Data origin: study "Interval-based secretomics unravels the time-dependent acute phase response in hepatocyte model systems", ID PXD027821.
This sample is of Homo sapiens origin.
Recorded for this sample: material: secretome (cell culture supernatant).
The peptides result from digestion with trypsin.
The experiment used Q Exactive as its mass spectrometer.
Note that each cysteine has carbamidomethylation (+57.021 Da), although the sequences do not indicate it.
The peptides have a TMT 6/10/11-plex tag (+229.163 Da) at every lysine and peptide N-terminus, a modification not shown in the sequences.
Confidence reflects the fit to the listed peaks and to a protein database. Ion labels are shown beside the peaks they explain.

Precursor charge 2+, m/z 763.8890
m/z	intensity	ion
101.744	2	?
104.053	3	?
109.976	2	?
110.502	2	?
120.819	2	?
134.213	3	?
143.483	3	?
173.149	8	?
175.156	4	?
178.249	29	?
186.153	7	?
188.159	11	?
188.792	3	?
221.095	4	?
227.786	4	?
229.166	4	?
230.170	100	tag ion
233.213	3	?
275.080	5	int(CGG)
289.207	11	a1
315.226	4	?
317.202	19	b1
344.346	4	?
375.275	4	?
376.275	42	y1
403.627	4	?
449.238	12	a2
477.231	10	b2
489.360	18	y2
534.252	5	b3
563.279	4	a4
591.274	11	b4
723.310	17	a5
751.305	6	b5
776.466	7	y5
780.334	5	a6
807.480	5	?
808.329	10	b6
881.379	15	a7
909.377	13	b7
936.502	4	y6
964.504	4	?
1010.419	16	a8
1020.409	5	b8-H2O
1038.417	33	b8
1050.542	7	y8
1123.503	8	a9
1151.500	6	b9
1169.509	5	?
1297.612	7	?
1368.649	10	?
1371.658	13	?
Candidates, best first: {"SCGGCGTEIK": "99%"}
PTMs: only the fixed ones
Chemical formula: C56[13C]8H109N15[15N]2O21S2
Precursor mass error: +0.0 ppm
Bond coverage: 9 of 9
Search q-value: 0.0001
Source protein: Actin-binding LIM protein 2 (ABLIM2, Q6H8Q1)
Location: 152-161
Protein's organism: Homo sapiens